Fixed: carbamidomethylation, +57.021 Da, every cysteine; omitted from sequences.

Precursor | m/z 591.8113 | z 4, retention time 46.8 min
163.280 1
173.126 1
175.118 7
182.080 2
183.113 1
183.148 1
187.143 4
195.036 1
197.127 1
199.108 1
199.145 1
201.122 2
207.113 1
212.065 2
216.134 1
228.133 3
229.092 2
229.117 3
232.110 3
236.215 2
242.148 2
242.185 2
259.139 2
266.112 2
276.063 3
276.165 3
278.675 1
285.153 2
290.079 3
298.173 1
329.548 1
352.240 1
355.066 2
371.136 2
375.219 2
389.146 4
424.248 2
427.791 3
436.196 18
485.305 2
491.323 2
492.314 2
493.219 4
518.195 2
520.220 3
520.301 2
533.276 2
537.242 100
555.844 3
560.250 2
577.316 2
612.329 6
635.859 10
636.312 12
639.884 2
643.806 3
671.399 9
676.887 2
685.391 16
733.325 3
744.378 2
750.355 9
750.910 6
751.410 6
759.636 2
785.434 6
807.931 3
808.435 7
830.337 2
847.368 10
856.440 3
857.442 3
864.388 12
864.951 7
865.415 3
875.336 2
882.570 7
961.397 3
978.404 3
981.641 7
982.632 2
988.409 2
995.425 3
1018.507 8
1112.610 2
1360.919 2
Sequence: KLKDGKLVVECVMNNVTCTR
Certainty: 99%
Lower-ranked matches: none
Chemical formula: C98H174N30O31S3
Error: +1.6 ppm
Cleavages seen: 14 of 19
Assignments: y_4 = 537.24 | y_3 = 436.20 | b_12^2 = 685.39 | y_7 = 864.39 | y_5 = 636.31 | b_11^2 = 635.86 | y_7-NH3 = 847.37 | y_6 = 750.36 | b_8 = 882.57 | y_1 = 175.12 | b_15^2 = 864.95 | b_9 = 981.64 | b_13^2+i = 751.41 | b_13^2 = 750.91 | internal-VEC = 389.15 | b_14^2 = 807.93 | y_2 = 276.17 | y_6-NH3 = 733.33 | internal-VE = 229.12 | y_4-NH3 = 520.22 | b_10^2 = 555.84 | y_8 = 995.43 | y_8-NH3 = 978.40 | internal-EC = 290.08 | b_15-NH3^2 = 856.44 | internal-VT = 201.12 | b_2 = 242.19 | b_9^2 = 491.32 | b_4 = 485.31 | b_12-NH3^2 = 676.89 | internal-VEC-H2O = 371.14 | y_2-NH3 = 259.14 | internal-NN = 229.09 | internal-VT-CO = 173.13 | internal-VT-H2O = 183.11

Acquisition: The biological source of the sample is Homo sapiens. Conditions of this sample: material: urine; method: MStern blot, Q Exactive, 75 min gradient, DDA. Proteolysis was carried out with trypsin. Frag. method: HCD.